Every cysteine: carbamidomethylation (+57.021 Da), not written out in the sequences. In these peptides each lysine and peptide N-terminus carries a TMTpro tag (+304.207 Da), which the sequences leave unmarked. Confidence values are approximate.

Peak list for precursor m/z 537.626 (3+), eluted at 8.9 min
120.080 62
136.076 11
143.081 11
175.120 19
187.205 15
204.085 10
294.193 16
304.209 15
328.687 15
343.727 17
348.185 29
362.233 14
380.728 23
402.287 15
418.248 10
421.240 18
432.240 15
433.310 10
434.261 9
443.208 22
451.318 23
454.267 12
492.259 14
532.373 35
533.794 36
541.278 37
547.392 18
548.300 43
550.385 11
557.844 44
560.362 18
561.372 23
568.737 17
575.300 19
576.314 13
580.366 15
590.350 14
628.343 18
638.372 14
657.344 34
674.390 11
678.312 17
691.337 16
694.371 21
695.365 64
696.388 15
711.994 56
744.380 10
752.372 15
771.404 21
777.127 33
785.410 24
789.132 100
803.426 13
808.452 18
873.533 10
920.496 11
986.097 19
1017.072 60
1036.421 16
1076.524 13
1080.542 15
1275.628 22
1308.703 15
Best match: ENFLEVGTLER (confidence 0.98)
Modified residues: only the fixed ones
Elemental formula: C65[13C]7H116N16[15N]2O23
Calculated mass: 1609.8636 Da
Matched intensity: 22%
Cleavages seen: 6 of 10
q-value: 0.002
Protein match: Kin of IRRE-like protein 1 (KIRREL1, Q96J84)
Protein's organism: Homo sapiens
Measured neutral mass: 1609.856 Da
Residues the ladder does not order: V6-E10
Assignments:
  120.080 imm(F)
  175.120 y1
  328.687 y6-H2O^2+
  434.261 b1
  548.300 b2
  657.344 y6-NH3
  674.390 y6
  695.365 b3
  785.410 y7-H2O
  803.426 y7
  808.452 b4

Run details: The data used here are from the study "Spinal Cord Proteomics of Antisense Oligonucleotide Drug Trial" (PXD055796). Sampled organism(s): Homo sapiens. The sample: run type: fraction series; material: spinal cord tissue; extract: high-pH reversed-phase peptide fraction; fraction: 62. The digestion used trypsin. Spectra were recorded on Orbitrap Astral using HCD fragmentation.